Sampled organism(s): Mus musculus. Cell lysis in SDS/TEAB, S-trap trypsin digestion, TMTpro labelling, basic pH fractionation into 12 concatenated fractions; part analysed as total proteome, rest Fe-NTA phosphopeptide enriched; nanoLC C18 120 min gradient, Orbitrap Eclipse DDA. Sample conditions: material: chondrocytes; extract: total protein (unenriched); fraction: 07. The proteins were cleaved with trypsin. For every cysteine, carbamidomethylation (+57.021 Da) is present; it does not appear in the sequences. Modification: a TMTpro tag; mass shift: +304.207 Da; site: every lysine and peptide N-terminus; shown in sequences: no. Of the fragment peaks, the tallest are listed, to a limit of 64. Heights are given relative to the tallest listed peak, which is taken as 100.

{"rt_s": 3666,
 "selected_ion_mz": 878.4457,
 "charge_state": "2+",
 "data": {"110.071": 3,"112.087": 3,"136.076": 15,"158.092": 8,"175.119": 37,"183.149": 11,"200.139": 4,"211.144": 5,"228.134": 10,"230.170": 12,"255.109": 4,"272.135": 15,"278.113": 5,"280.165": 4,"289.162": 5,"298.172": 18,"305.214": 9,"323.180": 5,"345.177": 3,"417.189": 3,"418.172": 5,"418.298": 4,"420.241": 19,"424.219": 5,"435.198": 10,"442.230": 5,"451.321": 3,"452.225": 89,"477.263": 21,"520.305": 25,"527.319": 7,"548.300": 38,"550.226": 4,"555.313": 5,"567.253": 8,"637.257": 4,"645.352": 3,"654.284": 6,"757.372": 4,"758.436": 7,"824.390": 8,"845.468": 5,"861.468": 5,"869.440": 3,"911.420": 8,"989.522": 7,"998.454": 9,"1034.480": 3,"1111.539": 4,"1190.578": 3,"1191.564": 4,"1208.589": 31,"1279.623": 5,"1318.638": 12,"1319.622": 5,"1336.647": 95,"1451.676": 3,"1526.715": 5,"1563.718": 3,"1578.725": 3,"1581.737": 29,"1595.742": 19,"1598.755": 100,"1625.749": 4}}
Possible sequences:
1. DGAPLSSGISDYNR [almost certain]
Calculated monoisotopic mass: 1754.8760 Da
Error: +0.5 ppm
Share of listed intensity explained: 68%
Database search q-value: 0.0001
Taxon: Mus musculus
Observed mass: 1754.877 Da
Order not shown by the fragments: none
Assignments: y1 = 175.119, y2 = 289.162, y3 = 452.225, y4 = 567.253, y5 = 654.284, y7 = 824.390, y8 = 911.420, y9 = 998.454, y10 = 1111.539, y11 = 1208.589, y12 = 1279.623, y13 = 1336.647, b1 = 420.241, b2 = 477.263, b3 = 548.300, b4 = 645.352, b5 = 758.436, b6 = 845.468, b8 = 989.522, y1-NH3 = 158.092, y2-NH3 = 272.135, y3-NH3 = 435.198, y4-NH3 = 550.226, y5-NH3 = 637.257, y11-H2O = 1190.578, y11-NH3 = 1191.564, y13-H2O = 1318.638, y13-NH3 = 1319.622, a3 = 520.305, precursor-H2O++ = 869.440, int(PL-CO) = 183.149, int(PL) = 211.144, int(YN) = 278.113, int(LSSG) = 345.177, int(PLSSG) = 442.230, int(PLSSGI) = 555.313, immonium R-NH3 = 112.087, immonium Y = 136.076, whole tag = 305.214